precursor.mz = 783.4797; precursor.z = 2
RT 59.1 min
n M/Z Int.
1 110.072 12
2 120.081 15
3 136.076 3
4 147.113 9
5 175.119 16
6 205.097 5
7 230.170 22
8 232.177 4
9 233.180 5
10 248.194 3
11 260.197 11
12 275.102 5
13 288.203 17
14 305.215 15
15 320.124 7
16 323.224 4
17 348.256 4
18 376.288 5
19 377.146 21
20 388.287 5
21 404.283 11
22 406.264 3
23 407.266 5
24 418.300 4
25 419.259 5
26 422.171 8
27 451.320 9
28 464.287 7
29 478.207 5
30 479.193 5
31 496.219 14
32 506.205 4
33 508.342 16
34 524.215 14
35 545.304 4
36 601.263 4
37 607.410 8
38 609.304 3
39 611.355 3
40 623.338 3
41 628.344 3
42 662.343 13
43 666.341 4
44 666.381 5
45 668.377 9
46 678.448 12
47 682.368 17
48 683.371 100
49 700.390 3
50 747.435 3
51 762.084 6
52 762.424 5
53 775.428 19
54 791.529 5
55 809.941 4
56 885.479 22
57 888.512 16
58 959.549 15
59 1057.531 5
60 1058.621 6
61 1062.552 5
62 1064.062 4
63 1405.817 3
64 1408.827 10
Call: (+304.21)-NNELIAVGK(+304.21)
Confidence: 99%
Not ruled out: -
Mods: a TMTpro tag on the N-terminus and a TMTpro tag on K9; Precursor error: +0.9 ppm; Explained intensity: 23%; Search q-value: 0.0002; From protein: CCN family member 1 (CCN1, O00622); Location: 195-203; Order not shown by the fragments: N2-E3
What each peak is: 451.320 y1+; 508.342 y2+; 607.410 y3+; 678.448 y4+; 791.529 y5+; 419.259 b1+; 662.343 b3+; 775.428 b4+; 888.512 b5+; 959.549 b6+; 1058.621 b7+; 747.435 a4+; 305.215 intact tag

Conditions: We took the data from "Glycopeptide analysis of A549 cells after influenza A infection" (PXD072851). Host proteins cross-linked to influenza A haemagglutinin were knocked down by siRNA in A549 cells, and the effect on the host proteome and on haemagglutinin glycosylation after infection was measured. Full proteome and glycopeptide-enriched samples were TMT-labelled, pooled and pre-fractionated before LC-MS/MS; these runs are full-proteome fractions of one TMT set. The sample: organism: Homo sapiens; influenza A virus; strain: A549; material: cells; fraction: F14. For digestion, trypsin was used. Peptides were fragmented with HCD.